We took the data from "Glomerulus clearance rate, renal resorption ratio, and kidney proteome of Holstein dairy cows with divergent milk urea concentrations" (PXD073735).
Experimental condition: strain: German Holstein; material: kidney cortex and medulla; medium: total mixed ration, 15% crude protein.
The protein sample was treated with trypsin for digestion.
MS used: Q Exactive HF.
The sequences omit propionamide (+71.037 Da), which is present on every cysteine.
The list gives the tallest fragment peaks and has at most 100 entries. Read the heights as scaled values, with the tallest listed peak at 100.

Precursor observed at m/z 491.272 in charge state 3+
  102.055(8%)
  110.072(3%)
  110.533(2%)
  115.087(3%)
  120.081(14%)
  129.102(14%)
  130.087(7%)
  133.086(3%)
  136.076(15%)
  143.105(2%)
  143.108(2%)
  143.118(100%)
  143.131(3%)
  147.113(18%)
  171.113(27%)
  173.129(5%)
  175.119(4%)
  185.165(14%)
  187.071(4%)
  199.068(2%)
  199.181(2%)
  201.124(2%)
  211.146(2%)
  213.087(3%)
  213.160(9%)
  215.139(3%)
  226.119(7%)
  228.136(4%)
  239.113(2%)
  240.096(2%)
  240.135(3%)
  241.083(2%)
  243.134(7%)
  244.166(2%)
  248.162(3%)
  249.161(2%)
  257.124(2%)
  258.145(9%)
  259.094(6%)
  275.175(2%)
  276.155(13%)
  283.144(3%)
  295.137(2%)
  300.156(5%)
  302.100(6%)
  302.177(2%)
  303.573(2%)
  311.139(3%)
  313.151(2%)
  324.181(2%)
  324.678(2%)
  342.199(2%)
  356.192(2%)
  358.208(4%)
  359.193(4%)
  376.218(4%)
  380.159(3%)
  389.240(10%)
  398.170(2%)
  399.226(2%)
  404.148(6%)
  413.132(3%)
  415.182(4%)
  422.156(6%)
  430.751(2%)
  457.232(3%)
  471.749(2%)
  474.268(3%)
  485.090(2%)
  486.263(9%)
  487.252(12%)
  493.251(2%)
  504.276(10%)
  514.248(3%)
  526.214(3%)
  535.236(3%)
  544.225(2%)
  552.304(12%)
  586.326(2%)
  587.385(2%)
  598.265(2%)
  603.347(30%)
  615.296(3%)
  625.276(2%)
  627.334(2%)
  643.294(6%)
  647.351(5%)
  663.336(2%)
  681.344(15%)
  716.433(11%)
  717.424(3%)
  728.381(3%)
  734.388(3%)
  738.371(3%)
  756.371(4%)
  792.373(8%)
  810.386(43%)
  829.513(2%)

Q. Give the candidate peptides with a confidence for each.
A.
- VLEDGELLVQQTK (very strong)

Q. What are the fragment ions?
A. {"y1 +K": 147.113, "y2 +T": 248.162, "y3 +Q": 376.218, "y4 +Q": 504.276, "y5 +V": 603.347, "y5++": 302.177, "y6 +L": 716.433, "y7 +L": 829.513, "b2 +VL": 213.160, "b3 +E": 342.199, "b4 +D": 457.232, "b5 +G": 514.248, "b6 +E": 643.294, "b7 +L": 756.371, "y1-H2O": 129.102, "y1-NH3": 130.087, "y3-H2O": 358.208, "y3-NH3": 359.193, "y4-H2O": 486.263, "y4-NH3": 487.252, "y5-NH3": 586.326, "b6-H2O": 625.276, "b7-H2O": 738.371, "a2": 185.165, "a6": 615.296, "a7": 728.381, "internal GEL": 300.156, "internal EDG": 302.100, "internal VQQ": 356.192, "internal LEDG": 415.182, "E immonium": 102.055}

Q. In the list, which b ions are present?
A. b2, b3, b4, b5, b6 and b7.

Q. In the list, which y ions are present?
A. y1, y2, y3, y4, y5, y6 and y7.